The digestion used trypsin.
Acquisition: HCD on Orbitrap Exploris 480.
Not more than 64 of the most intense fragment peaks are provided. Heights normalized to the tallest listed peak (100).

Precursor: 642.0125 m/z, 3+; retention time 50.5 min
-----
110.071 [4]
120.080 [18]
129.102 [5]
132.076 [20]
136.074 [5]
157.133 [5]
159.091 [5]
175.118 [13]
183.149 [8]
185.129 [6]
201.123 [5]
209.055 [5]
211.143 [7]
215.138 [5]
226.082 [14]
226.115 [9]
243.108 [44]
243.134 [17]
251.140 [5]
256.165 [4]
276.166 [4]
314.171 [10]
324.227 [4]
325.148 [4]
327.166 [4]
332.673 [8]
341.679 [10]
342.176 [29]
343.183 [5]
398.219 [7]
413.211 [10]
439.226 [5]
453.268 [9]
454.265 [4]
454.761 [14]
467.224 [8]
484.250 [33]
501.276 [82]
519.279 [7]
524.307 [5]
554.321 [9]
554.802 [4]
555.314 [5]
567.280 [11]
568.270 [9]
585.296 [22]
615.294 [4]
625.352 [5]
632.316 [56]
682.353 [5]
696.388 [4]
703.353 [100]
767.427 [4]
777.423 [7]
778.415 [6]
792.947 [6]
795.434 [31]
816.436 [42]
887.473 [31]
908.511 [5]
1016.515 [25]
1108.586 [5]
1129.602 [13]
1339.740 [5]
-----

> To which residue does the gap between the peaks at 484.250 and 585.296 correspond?
The two peaks differ by 101.046; this matches threonine (T), residue mass 101.048.

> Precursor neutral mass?
A neutral mass of 1923.016 Da follows from (m/z − 1.00728) × 3.

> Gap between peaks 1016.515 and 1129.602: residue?
The gap amounts to 113.087; the matching residue is leucine or isoleucine (L/I) at residue mass 113.084.

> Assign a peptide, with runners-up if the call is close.
NQVAATPILEALAMPQTR [very strong]

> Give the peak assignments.
703.353,y(6)
501.276,y(4)
632.316,y(5)
243.108,b(2)
816.436,y(7)
484.250,b(5)
795.434,b(8)
887.473,y(8)
342.176,b(3)
1016.515,y(9)
585.296,b(6)
243.134,internal-LE
226.082,b(2)-NH3
1129.602,y(10)
175.118,y(1)
413.211,b(4)
314.171,internal-LEA
453.268,internal-PILE
568.270,b(6)-NH3
226.115,internal-PQ
467.224,b(5)-NH3
183.149,internal-PI-CO
211.143,internal-PI
777.423,b(8)-H2O
185.129,internal-AL
215.138,internal-LE-CO
1108.586,b(11)
251.140,y(4) 2+
157.133,internal-AL-CO
908.511,b(9)
682.353,b(7)
1339.740,y(12)
524.307,internal-PILEA
276.166,y(2)
327.166,internal-PQT
324.227,internal-PIL
615.294,y(5)-NH3
325.148,b(3)-NH3
256.165,internal-ALA

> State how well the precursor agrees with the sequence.
Calculated m/z 642.0155 implies an error of -4.7 ppm.

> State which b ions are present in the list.
b2, b3, b4, b5, b6, b7, b8, b9 and b11.